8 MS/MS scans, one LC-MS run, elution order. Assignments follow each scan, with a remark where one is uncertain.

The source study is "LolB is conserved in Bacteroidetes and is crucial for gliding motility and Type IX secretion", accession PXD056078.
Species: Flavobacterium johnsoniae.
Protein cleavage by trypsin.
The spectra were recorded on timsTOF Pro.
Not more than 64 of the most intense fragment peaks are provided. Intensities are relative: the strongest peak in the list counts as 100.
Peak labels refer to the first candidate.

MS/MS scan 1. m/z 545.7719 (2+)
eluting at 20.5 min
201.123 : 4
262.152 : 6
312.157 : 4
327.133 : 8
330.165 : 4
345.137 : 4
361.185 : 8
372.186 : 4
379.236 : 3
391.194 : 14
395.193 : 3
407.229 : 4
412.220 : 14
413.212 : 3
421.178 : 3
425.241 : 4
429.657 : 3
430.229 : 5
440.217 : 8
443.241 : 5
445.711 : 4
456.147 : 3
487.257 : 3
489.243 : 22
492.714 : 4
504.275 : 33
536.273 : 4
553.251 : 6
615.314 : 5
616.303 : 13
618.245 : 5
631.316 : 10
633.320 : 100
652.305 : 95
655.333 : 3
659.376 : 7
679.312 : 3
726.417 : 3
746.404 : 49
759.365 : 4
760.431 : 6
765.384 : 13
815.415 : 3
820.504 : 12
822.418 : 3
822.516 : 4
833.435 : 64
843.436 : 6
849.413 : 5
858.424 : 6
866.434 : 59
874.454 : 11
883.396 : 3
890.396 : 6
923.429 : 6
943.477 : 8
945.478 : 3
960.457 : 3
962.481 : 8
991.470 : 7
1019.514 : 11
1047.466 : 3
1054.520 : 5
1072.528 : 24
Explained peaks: 262.152 is y2 +SR | 391.194 is y3 +E | 504.275 is y4 +I | 633.320 is y5 +E | 746.404 is y6 +I | 833.435 is y7 +S | 962.481 is y8 +E | 1019.514 is y9 +G | 345.137 is b4 | 487.257 is y4-NH3 | 615.314 is y5-H2O | 616.303 is y5-NH3 | 815.415 is y7-H2O | 327.133 is b4-H2O | 440.217 is b5-H2O | 201.123 is internal SI | 312.157 is internal ESI-H2O | 330.165 is internal ESI
Leading candidate: AGESIEIESR [near certain, 99%]
Chemical formula: C44H75N13O19
Monoisotopic mass: 1089.5302 Da
Source protein: tRNA pseudouridine synthase B (truB, Q9RB36)
Protein positions: 147-156

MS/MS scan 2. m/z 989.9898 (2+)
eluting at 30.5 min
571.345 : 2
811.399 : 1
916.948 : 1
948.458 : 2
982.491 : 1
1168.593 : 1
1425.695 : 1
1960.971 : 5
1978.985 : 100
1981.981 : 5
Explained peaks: 571.345 is y5 | 1168.593 is y10 | 811.399 is b8 | 948.458 is b9 +H | 916.948 is b17^2+ | 1978.985 is precursor
Leading candidate: NPLDNSAVHPEAYPVVEK [toss-up, 60%]

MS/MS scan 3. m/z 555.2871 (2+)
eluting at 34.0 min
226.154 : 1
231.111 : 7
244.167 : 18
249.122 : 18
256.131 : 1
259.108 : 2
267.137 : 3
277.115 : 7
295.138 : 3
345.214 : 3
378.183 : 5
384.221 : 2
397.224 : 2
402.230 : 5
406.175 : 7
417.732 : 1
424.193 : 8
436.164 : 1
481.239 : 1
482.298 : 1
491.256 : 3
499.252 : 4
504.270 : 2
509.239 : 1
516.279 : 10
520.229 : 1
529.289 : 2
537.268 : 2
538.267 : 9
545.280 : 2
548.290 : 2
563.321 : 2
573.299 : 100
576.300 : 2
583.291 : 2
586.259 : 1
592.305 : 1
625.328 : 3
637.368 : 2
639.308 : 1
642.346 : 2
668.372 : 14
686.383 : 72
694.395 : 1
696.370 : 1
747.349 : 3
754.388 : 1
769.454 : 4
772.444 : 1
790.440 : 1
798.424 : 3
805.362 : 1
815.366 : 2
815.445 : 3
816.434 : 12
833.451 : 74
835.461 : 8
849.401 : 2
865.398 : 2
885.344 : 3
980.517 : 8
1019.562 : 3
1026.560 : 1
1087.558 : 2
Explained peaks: 244.167 is y2 +PK | 345.214 is y3 +T | 402.230 is y4 +G | 516.279 is y5 +N | 573.299 is y6 +G | 686.383 is y7 +L | 833.451 is y8 +F | 980.517 is y9 +F | 277.115 is b2 +EF | 424.193 is b3 +F | 537.268 is b4 +L | 226.154 is y2-H2O | 384.221 is y4-H2O | 499.252 is y5-NH3 | 668.372 is y7-H2O | 815.445 is y8-H2O | 816.434 is y8-NH3 | 259.108 is b2-H2O | 406.175 is b3-H2O | 747.349 is b7-H2O | 249.122 is a2 | 256.131 is internal GTP
Leading candidate: EFFLGNGTPK [near certain, 99%]
Chemical formula: C52H76N12O15
Monoisotopic mass: 1108.5553 Da
Source protein: Alanine--tRNA ligase (alaS, A5FIP9)
Protein positions: 47-56

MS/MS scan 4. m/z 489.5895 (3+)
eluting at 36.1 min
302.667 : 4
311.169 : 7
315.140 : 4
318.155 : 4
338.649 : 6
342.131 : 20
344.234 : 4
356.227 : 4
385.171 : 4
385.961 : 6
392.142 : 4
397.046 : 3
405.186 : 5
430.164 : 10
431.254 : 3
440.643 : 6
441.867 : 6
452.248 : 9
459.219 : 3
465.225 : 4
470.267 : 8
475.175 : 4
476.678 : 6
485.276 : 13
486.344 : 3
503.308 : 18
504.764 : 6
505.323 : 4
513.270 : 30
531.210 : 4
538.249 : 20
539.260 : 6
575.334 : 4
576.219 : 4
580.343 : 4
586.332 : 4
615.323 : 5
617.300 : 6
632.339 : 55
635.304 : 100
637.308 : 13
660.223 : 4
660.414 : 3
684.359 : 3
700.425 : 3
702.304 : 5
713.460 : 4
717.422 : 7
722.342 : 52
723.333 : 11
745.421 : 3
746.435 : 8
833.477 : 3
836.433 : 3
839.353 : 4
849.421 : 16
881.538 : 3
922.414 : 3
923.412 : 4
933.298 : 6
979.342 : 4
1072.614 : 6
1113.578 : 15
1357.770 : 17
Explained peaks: 538.249 is y4 | 635.304 is y5 +P | 318.155 is y5^2+ | 722.342 is y6 +S | 632.339 is b6 | 745.421 is b7 +I | 617.300 is y5-H2O | 342.131 is internal PDE | 356.227 is internal KGLG | 392.142 is internal DEF
Leading candidate: FKGLGEISPDEFK [very likely, 90%]
Chemical formula: C68H103N15O21
Monoisotopic mass: 1465.7453 Da

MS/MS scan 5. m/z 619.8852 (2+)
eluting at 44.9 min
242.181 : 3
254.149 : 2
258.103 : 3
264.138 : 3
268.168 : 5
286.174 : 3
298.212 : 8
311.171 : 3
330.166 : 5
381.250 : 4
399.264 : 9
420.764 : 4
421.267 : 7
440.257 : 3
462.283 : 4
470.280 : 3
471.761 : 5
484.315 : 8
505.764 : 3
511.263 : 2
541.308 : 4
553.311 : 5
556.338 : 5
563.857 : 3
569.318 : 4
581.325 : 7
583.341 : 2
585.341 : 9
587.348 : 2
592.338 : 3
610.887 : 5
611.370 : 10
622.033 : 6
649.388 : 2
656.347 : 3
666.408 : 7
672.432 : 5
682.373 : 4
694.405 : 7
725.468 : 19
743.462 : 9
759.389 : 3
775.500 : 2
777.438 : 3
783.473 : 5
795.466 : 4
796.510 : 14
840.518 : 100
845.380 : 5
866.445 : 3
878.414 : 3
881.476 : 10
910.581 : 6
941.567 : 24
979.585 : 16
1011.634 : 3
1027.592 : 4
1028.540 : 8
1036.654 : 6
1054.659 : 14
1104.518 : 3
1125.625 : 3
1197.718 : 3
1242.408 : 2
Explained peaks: 672.432 is y6 | 743.462 is y7 +A | 840.518 is y8 +P | 420.764 is y8^2+ | 941.567 is y9 +T | 1054.659 is y10 +L | 298.212 is b3 +IAL | 399.264 is b4 +T | 979.585 is b10 | 725.468 is y7-H2O | 462.283 is y9-H2O^2+ | 1036.654 is y10-H2O | 381.250 is b4-H2O | 610.887 is precursor-H2O^2+ | 611.370 is precursor-NH3^2+
Leading candidate: IALTPAGEILLK [near certain, 99%]
Chemical formula: C58H103N13O16
Monoisotopic mass: 1237.7646 Da

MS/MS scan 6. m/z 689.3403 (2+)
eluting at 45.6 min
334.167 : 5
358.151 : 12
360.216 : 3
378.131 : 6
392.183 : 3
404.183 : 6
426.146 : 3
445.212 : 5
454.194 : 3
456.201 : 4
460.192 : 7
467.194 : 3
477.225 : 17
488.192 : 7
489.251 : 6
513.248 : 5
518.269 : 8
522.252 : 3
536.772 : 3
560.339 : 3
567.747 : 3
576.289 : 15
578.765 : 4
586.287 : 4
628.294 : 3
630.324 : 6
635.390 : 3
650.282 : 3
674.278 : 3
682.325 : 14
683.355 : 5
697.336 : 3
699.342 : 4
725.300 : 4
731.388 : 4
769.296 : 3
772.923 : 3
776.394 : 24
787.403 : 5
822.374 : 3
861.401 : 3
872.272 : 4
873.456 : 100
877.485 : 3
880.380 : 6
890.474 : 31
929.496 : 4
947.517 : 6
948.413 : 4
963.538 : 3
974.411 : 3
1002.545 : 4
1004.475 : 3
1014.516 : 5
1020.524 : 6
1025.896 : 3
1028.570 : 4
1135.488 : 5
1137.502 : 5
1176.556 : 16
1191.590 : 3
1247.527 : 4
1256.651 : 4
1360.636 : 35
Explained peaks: 489.251 is y4 | 576.289 is y5 +S | 776.394 is y7 +SL | 873.456 is y8 +P | 1020.524 is y9 +F | 1191.590 is y11 +GN | 358.151 is b3 +WGN | 488.192 is b4-NH3
Leading candidate: WGNFPSLSAGWR [near certain, 99%]
Chemical formula: C65H88N18O16
Monoisotopic mass: 1376.6626 Da
Source protein: SusC-like TonB-dependent receptor (Fjoh_2020, A5FIC3)
Protein positions: 586-597

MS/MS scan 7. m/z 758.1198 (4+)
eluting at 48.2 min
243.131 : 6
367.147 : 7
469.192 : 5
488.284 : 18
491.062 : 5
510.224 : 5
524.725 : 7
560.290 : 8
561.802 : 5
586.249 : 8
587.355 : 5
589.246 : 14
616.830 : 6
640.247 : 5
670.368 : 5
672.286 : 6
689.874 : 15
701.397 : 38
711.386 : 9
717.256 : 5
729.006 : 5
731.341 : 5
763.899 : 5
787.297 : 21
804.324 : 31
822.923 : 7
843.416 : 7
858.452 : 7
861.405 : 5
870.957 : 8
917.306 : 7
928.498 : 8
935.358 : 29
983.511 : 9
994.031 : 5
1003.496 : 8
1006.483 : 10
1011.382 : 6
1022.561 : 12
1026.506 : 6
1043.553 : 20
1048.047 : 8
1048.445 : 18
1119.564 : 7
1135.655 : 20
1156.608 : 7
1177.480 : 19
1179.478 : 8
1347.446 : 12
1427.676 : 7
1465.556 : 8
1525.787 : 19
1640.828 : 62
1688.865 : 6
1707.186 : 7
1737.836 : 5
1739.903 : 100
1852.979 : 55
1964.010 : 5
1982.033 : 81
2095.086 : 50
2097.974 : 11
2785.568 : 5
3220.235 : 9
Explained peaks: 1022.561 is y9 | 1135.655 is y10 +L | 689.874 is y12^2+ +NE | 1525.787 is y13 +F | 1640.828 is y14 +D | 1739.903 is y15 +V | 1852.979 is y16 +L | 1982.033 is y17 +E | 2095.086 is y18 +I | 1048.047 is y18^2+ | 586.249 is b6 | 804.324 is b8 +M[+15.9949]A | 935.358 is b9 +M | 1048.445 is b10 +I | 1177.480 is b11 +E | 1964.010 is y17-H2O | 787.297 is b8-NH3
Leading candidate: LGDNADM[+15.9949]AMIELVDFNELYNGGKKEVK [very likely, 90%]
Chemical formula: C131H209N33O45S2
Monoisotopic mass: 3028.4522 Da
Source protein: Large ribosomal subunit protein bL17 (rplQ, A5FN14)
Protein positions: 104-130
Likely co-fragmented peptide: VAGVTESSFQLIDNINVGGQVK, 3+, precursor 759.07. Ions: 488.284 is y5 | 587.355 is y6 | 701.397 is y7 | 1006.483 is b10 | 1043.553 is y10 | 1119.564 is b11

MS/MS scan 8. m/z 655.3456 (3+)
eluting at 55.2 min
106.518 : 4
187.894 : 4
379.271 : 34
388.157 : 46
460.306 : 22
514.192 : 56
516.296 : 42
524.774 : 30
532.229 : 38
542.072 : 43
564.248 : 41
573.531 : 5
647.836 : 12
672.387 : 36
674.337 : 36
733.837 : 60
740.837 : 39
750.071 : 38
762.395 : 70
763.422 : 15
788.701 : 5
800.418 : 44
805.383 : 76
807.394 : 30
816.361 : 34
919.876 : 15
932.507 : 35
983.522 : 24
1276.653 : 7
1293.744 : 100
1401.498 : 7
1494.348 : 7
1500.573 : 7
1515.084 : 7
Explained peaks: 674.337 is y6 | 805.383 is y7 +M | 762.395 is b7 | 932.507 is b9 +LG
Leading candidate: VGLTLYDLGNIMNGDIQK [toss-up, 60%]